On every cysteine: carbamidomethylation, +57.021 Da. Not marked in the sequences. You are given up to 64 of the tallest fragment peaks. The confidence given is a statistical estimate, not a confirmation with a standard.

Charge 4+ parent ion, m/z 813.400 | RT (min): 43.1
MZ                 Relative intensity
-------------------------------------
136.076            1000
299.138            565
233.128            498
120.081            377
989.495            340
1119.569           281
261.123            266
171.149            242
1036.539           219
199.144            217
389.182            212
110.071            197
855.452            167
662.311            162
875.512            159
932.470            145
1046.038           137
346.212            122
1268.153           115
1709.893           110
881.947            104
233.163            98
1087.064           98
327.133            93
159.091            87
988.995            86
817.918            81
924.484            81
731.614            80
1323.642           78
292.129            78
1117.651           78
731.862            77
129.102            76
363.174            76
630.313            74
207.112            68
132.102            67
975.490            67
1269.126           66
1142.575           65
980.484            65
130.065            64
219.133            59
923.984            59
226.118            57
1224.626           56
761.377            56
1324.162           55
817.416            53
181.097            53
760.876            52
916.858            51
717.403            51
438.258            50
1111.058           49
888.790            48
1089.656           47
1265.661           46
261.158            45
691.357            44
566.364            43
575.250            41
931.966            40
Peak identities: 132.102 = y1, 219.133 = y2, 875.512 = y7, 438.258 = y7^2, 1265.661 = y10, 1709.893 = y14, 855.452 = y14^2, 923.984 = y15^2, 1036.539 = y17^2, 691.357 = y17^3, 1087.064 = y18^2, 1224.626 = y20^2, 1268.153 = y21^2, 731.614 = y24^4, 327.133 = b2, 1142.575 = y19-17^2, 1323.642 = y22-17^2, 299.138 = a2, 226.118 = int. PQ, 233.128 = int. YP-28, 233.163 = int. FL-28, 261.123 = int. YP, 261.158 = int. FL, 292.129 = int. YQ, 363.174 = int. PQH, 389.182 = int. PYQ, 110.071 = imm H, 120.081 = imm F, 136.076 = imm Y, 159.091 = imm W, 731.862 = y24^4 13C, 924.484 = y15^2 13C
Rank 1: YYPYQSFQTPQHPSFLFQDKRVSWSL isolated at M+1
Reliability: very likely, 90%
Competing matches: n/a
Monoisotopic mass: 3248.5720 Da
Protein match: Galectin-3-binding protein (LGALS3BP, Q08380)
Position in protein: 455-480
Order not shown by the fragments: P3-Q5, F7-Q8, P10-Q11, P13-L16, F17-D19, K20-W24

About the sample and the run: The biological source of the sample is Homo sapiens. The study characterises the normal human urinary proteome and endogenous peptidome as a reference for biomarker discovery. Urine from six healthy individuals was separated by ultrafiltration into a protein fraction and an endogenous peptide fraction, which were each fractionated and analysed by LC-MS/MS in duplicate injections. Recorded for this sample: material: urine; clinical group: healthy; extract: protein fraction (ultrafiltration retentate, digested); fraction: fraction 7-9; method: LC-MS/MS, Q Exactive. Fragmentation | HCD.